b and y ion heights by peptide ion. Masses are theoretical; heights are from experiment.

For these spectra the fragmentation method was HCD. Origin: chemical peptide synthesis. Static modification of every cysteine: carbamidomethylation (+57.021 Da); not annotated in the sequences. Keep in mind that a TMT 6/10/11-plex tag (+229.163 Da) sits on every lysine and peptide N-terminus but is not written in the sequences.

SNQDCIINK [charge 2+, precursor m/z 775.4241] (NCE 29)
317.2022 18 b1
376.2757 27 y1
431.2452 9 b2
490.3187 40 y2
559.3038 17 b3
603.4027 23 y3
674.3307 100 b4
716.4868 5 y4
834.3613 8 b5
876.5175 82 y5
947.4454 29 b6
991.5444 22 y6
1060.5294 32 b7
1119.6029 8 y7
1174.5724 22 b8
1233.6459 19 y8

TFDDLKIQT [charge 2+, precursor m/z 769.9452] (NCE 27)
248.1241 2 y2
331.2179 16 b1
478.2863 8 b2
589.8447 40 b6^2
593.3132 55 b3
646.3867 60 b7^2
708.3402 65 b4
710.4160 100 b8^2
718.4661 12 y4
821.4243 10 b5
831.5501 52 y5
946.5771 40 y6
1061.6040 9 y7
1178.6821 3 b6
1208.6724 16 y8
1291.7662 3 b7

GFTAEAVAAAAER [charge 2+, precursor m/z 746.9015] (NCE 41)
175.1190 99 y1
287.1917 45 b1
304.1616 7 y2
375.1987 11 y3
434.2601 30 b2
446.2358 11 y4
517.2729 12 y5
535.3077 30 b3
588.3100 17 y6
606.3448 26 b4
687.3784 10 y7
735.3875 70 b5
758.4155 36 y8
806.4246 100 b6
887.4581 14 y9
905.4930 30 b7
958.4952 18 y10
976.5301 20 b8
1047.5673 9 b9
1059.5430 15 y11
1118.6044 4 b10
1206.6113 7 y12

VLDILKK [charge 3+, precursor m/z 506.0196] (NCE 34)
329.2386 16 b1
367.2704 4 y2^2
376.2757 10 y1
423.8125 5 y3^2
442.3227 5 b2
480.3545 100 y4^2
537.8680 13 y5^2
557.3496 44 b3
570.8915 9 b6^2
594.4100 43 y6^2
670.4337 5 b4
733.5336 2 y2
783.5178 2 b5
846.6177 1 y3

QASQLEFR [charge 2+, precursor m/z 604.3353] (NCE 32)
175.1190 62 y1
322.1874 70 y2
358.2288 40 b1
429.2659 20 b2
451.2299 4 y3
516.2979 13 b3
564.3140 6 y4
644.3565 54 b4
692.3726 5 y5
757.4406 41 b5
779.4046 19 y6
850.4418 47 y7
886.4832 100 b6
1033.5516 26 b7

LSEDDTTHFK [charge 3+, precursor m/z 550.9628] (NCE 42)
330.7052 25 y3^2
343.2543 22 b1
376.2757 65 y1
381.2290 2 y4^2
430.2863 13 b2
431.7528 1 y5^2
523.3442 100 y2
559.3289 16 b3
660.4031 15 y3
674.3558 26 b4
761.4507 4 y4
789.3828 39 b5
890.4305 10 b6
991.4781 6 b7

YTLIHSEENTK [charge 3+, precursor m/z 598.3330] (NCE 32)
376.2757 20 y1
393.2336 4 b1
429.2578 48 b5^2
472.7738 32 b6^2
477.3234 21 y2
494.2812 10 b2
537.2749 43 y7^2
591.3663 39 y3
593.8169 2 y8^2
601.8163 26 b8^2
607.3653 51 b3
658.8378 11 b9^2
709.3617 3 b10^2
720.4493 100 b4
849.4515 25 y5
857.5082 7 b5
936.4836 41 y6
1073.5425 4 y7

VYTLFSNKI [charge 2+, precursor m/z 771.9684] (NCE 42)
329.2386 100 b1
489.3598 23 y2
492.3019 50 b2
593.3496 65 b3
603.4027 20 y3
690.4348 33 y4
706.4337 43 b4
837.5032 32 y5
853.5021 22 b5
940.5341 9 b6
950.5872 12 y6
1051.6349 8 y7
1054.5770 5 b7
1214.6982 13 y8

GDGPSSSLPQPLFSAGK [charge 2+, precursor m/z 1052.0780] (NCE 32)
287.1917 8 b1
376.2757 21 y1
402.2186 83 b2
433.2972 45 y2
459.2401 18 b3
504.3343 28 y3
556.2928 5 b4
591.3663 47 y4
643.3249 16 b5
730.3569 26 b6
738.4348 37 y5
817.3889 79 b7
851.5188 6 y6
930.4730 72 b8
948.5716 100 y7
1027.5258 5 b9
1076.6301 5 y8
1155.5844 35 b10
1173.6830 65 y9
1252.6371 2 b11
1286.7670 7 y10
1365.7212 6 b12
1373.7991 4 y11
1460.8311 3 y12
1512.7896 4 b13
1547.8630 2 y13
1599.8217 2 b14
1644.9159 2 y14
1670.8588 2 b15
1701.9373 6 y15
1727.8801 1 b16

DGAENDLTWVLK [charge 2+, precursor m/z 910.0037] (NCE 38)
345.1971 50 b1
376.2757 100 y1
402.2186 21 b2
473.2557 27 b3
489.3598 76 y2
588.4282 37 y3
602.2983 29 b4
716.3412 15 b5
774.5075 25 y4
831.3682 89 b6
875.5552 17 y5
944.4523 25 b7
988.6393 17 y6
1045.4999 33 b8
1103.6663 4 y7
1217.7091 6 y8
1231.5792 15 b9
1330.6477 17 b10
1346.7517 2 y9
1417.7888 1 y10
1443.7317 6 b11
1474.8103 4 y11

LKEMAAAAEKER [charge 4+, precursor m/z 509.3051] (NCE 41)
175.1190 100 y1
304.1616 6 y2
331.2133 21 y3^2
343.2543 45 b1
350.7597 12 b2^2
395.7346 2 y4^2
415.2810 65 b3^2
431.2532 5 y5^2
480.8013 52 b4^2
516.3198 76 b5^2
551.8384 79 b6^2
564.6553 16 y11^3
577.6862 13 b10^3
603.3291 22 y9^2
620.7004 34 b11^3
622.8755 19 b8^2
661.4194 6 y3
667.8504 12 y10^2
687.3968 21 b9^2
790.4620 6 y4
846.4794 6 y11^2
932.5363 12 y6
1003.5734 15 y7
1074.6105 13 y8
1205.6510 9 y9
1334.6936 10 y10

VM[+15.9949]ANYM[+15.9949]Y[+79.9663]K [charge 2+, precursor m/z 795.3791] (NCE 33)
329.2386 100 b1
376.2757 26 y1
465.2057 1 y4^2
476.2740 26 b2
522.2272 2 y5^2
547.3112 14 b3
619.3054 16 y2
631.2634 2 y7^2
661.3541 15 b4
766.3408 8 y3
824.4174 8 b5
929.4041 7 y4
971.4528 2 b6
1043.4470 6 y5
1114.4841 6 y6
1214.4824 2 b7
1261.5195 6 y7

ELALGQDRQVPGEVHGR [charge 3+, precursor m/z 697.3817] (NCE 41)
175.1190 51 y1
232.1404 26 y2
359.2128 85 b1
369.1993 18 y3
376.1959 2 y7^2
468.2677 21 y4
472.2969 74 b2
543.3340 100 b3
556.8167 9 b8^2
567.8100 4 y10^2
597.3104 4 y5
620.8460 5 b9^2
654.3318 11 y6
656.4180 33 b4
670.3802 5 b10^2
713.4395 17 b5
747.4173 2 b12^2
751.3846 39 y7
811.9386 3 b13^2
841.4981 7 b6
850.4530 7 y8
866.4661 3 y16^2
956.5250 14 b7
958.5130 3 b16^2
978.5115 7 y9
1112.6261 3 b8

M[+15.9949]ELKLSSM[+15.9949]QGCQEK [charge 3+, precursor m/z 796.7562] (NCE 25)
376.2757 100 y1
377.2056 23 b1
488.7987 38 b4^2
489.7474 15 y6^2
505.3183 38 y2
506.2482 38 b2
545.3408 54 b5^2
563.2651 8 y7^2
588.8568 54 b6^2
606.7811 8 y8^2
619.3323 15 b3
632.3728 31 b7^2
633.3769 46 y3
705.8905 46 b8^2
769.9197 69 b9^2
798.4305 38 b10^2
850.4290 77 y5
878.4458 38 b11^2
885.4681 31 y11^2
942.0102 54 y12^2
978.4876 31 y6
1006.5315 23 y13^2
1125.5229 15 y7
1212.5551 23 y8
1299.5870 23 y9